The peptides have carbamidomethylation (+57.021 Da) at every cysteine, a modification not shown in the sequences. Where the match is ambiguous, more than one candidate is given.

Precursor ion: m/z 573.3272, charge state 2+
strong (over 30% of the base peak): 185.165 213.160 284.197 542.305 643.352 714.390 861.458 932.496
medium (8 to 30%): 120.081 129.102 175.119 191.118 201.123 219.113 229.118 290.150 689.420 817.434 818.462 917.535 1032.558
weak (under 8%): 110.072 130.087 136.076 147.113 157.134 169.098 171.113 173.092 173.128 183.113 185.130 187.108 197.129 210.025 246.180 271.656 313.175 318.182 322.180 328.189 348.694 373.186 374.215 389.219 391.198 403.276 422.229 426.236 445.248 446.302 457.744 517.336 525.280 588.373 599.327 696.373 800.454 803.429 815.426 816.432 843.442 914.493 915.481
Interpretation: LDVETAATVVK
Estimated probability: 0.99
Modifications: none
Mass error: +5.1 ppm
Intensity explained: 17%
Cleavages seen: 9 of 10
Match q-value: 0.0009
From protein: Phosphoribosylformylglycinamidine cyclo-ligase (purM, Q2SYY5)
Residues: 120-130
Species: Burkholderia thailandensis
Order not shown by the fragments: T8-V9
Assignments:
ion	m/z
b2	229.118
y7	689.420
y8	818.462
a2	201.123
y9	917.535
y1-H2O	129.102
y10	1032.558
y6	588.373
y1	147.113
b3	328.189
y8-H2O	800.454
y5	517.336
y1-NH3	130.087
y2	246.180
y4	446.302
Another precursor seems to contribute: LVAFATPAAGAR/2 at m/z 572.83, with y1 175.119, b2 213.160, b3 284.197, y4 374.215, y6 542.305, y7 643.352, y8 714.390, y9 861.458, y10 932.496

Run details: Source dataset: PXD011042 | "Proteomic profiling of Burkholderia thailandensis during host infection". Organisms in this study: Homo sapiens and Burkholderia thailandensis. The sample: extract: total lysate (input); fraction: gel band 9. Digestion was done with trypsin. Source instrument: Q Exactive.